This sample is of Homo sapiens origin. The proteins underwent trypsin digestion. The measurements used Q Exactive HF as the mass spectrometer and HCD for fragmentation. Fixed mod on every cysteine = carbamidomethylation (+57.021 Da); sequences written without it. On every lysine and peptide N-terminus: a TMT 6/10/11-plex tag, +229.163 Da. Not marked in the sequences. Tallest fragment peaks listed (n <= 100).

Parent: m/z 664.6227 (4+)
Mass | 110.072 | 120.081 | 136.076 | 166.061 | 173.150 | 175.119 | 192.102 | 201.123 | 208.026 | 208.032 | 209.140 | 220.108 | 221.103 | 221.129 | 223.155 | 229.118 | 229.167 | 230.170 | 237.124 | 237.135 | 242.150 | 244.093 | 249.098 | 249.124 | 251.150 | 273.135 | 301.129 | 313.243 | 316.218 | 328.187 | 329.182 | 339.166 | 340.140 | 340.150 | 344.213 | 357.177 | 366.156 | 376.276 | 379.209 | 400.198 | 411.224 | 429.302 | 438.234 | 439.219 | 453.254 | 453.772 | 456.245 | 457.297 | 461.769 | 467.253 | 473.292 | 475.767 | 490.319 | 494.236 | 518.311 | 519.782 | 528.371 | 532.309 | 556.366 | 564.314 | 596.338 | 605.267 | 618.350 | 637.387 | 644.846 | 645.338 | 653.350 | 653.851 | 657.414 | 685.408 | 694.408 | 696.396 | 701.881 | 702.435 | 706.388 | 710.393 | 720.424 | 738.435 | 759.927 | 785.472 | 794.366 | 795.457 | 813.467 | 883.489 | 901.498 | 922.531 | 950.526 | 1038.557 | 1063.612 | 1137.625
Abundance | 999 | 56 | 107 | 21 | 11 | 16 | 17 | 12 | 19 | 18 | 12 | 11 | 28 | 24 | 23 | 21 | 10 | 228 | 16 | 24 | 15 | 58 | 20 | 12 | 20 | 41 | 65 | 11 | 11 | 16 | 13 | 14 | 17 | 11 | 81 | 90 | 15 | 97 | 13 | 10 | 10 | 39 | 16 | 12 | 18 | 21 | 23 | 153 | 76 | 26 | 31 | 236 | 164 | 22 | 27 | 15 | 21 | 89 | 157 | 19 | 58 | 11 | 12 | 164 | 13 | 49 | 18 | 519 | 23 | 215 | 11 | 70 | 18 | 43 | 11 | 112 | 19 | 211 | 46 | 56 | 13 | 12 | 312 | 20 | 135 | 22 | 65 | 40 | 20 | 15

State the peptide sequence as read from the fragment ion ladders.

The precursor m/z of 664.6227 at charge 4+ translates to a neutral mass of 2654.462 Da.

y ladder (C-terminus first), start = water + proton (19.018):
y1 376.276: +357.258 = K(+229.16)
y2 490.319: +114.043 = N
y3 637.387: +147.068 = F
y4 738.435: +101.048 = T
y5 901.498: +163.063 = Y
y6 1038.557: +137.059 = H
y7 1137.625: +99.068 = V
Mass difference, last y ion to MH+: 1517.84 = a gap of unknown composition

b ions: N-terminus first, starting mass one proton (1.007):
b1 344.213: +343.206 = N with the terminal +229.16
b2 457.297: +113.084 = L/I
b3 556.366: +99.069 = V
b4 685.408: +129.042 = E
b5 813.467: +128.059 = Q
b6 950.526: +137.059 = H
b7 1063.612: +113.086 = L/I

Given the precursor mass, the b ion at 1063.612 and the y ion at 1137.625 break bonds that are 455.24 apart: a gap of unknown composition

Together the steps give NLVEQHL<gap 455.24>VHYTFNK, with each open stretch written as its mass. Read L as L or I.

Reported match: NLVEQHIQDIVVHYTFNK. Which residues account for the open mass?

- QDIV: calculated 455.238, observed 455.24
Whole peptide: calculated 2654.459 Da, measured 2654.462.

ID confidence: 0.99
What each peak is:
* 110.072 = imm. H
* 120.081 = imm. F
* 136.076 = imm. Y
* 201.123 = internal VE-CO
* 209.140 = internal VH-CO
* 221.129 = internal TF-CO
* 223.155 = internal HI-CO
* 229.118 = internal VE
* 230.170 = cleaved tag
* 237.135 = internal VH
* 242.150 = internal IQ
* 244.093 = internal QD
* 249.124 = internal TF
* 251.150 = internal HI
* 273.135 = internal HY-CO
* 301.129 = internal HY
* 316.218 = a1
* 328.187 = internal DIV
* 339.166 = internal VEQ-H2O
* 344.213 = b1
* 357.177 = internal VEQ
* 376.276 = y1
* 379.209 = internal QHI
* 400.198 = internal VHY
* 429.302 = a2
* 456.245 = internal QDIV
* 457.297 = b2
* 467.253 = b6-NH3++
* 473.292 = y2-NH3
* 475.767 = b6++
* 490.319 = y2
* 494.236 = internal VEQH
* 519.782 = y6++
* 528.371 = a3
* 532.309 = b7++
* 556.366 = b3
* 596.338 = b8++
* 637.387 = y3
* 644.846 = b9-H2O++
* 645.338 = b9-NH3++
* 653.851 = b9++
* 657.414 = a4
* 685.408 = b4
* 701.881 = b10-NH3++
* 710.393 = b10++
* 720.424 = y4-H2O
* 738.435 = y4
* 759.927 = b11++
* 785.472 = a5
* 795.457 = b5-H2O
* 813.467 = b5
* 883.489 = y5-H2O
* 901.498 = y5
* 922.531 = a6
* 950.526 = b6
* 1038.557 = y6
* 1063.612 = b7
* 1137.625 = y7